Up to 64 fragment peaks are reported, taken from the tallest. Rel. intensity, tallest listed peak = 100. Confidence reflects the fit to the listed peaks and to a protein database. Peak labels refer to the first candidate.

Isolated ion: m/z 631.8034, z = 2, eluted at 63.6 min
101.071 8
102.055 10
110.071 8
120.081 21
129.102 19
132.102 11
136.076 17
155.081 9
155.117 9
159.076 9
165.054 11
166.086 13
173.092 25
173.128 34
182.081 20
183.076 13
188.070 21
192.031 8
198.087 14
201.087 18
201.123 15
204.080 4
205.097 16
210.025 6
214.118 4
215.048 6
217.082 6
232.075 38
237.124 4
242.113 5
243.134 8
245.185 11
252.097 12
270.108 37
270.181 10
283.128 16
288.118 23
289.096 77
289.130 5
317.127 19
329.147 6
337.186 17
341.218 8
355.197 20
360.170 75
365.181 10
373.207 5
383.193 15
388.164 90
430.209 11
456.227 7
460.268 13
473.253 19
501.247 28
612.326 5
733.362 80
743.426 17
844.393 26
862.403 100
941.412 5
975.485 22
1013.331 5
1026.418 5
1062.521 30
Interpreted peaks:
102.06 a1
173.09 a2
183.08 b2-H2O
201.09 b2
205.10 y1
270.11 b3-H2O
288.12 b3
383.19 b4-H2O
460.27 y3
733.36 y6
844.39 y7-H2O
862.40 y7
975.49 y8
1062.52 y9
Top candidate: EASIETGDRVW
Match confidence: confident, 99%
Formula: C54H83N15O20
Bonds covered: 6 of 10
Observed mass: 1261.592 Da
Residues whose order the peaks leave open: E1-A2, T6-D8, R9-V10

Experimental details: The sample under study is from Homo sapiens. The sample: material: prefrontal cortex, sarkosyl-insoluble filament extract; clinical group: FTLD-TDP type C; extract: sarkosyl-insoluble, chymotrypsin digest; fraction: 1. Protease used: chymotrypsin. Data were collected with HCD fragmentation on Q Exactive Plus.